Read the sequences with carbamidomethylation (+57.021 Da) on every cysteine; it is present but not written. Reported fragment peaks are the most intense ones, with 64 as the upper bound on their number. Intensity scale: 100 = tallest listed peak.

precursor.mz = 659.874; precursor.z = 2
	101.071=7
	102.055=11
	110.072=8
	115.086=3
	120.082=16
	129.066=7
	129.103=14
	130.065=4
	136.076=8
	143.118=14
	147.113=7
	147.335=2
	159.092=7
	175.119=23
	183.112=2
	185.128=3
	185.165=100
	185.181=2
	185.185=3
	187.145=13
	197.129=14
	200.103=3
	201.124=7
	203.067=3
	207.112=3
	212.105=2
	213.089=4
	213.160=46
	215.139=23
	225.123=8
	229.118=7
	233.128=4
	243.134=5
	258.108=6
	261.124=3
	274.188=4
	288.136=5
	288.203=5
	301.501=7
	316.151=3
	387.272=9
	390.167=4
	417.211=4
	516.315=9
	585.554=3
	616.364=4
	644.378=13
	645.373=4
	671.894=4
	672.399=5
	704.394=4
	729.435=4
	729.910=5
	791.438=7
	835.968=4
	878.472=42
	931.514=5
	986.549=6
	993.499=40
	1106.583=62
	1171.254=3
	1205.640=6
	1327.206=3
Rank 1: IVLDSFQEIVR [very strong]
Modifications: none; Calculated mass: 1317.7293 Da; Intensity explained: 69%; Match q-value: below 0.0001; Organism: Streptomyces peucetius; Neutral mass: 1317.733 Da
Ions assigned: 101.071 -> Q immonium, 102.055 -> E immonium, 120.082 -> F immonium, 175.119 -> y1+, 185.165 -> a2+, 201.124 -> LD-CO internal, 203.067 -> DS internal, 213.160 -> b2+, 215.139 -> EI-CO internal, 225.123 -> EI-H2O internal, 229.118 -> LD internal, 243.134 -> EI internal, 258.108 -> QE internal, 274.188 -> y2+, 316.151 -> LDS internal, 387.272 -> y3+, 516.315 -> y4+, 644.378 -> y5+, 791.438 -> y6+, 878.472 -> y7+, 993.499 -> y8+, 1106.583 -> y9+, 1205.640 -> y10+

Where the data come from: The sample was taken from Streptomyces peucetius subsp. caesius. The industrial Streptomyces peucetius strain G001 was engineered with aclarubicin and rhodomycin pathway genes and a dnrS deletion to produce N,N-dimethylated anthracyclines. Label-free quantitative proteomics of the engineered strain MAG304, grown in E1 medium and harvested after 2, 3 or 4 days, was used to check whether the P450 DoxA is abundant enough. Cleavage enzyme: trypsin. The peptide ions were fragmented by HCD; the mass spectrometer was Q Exactive HF.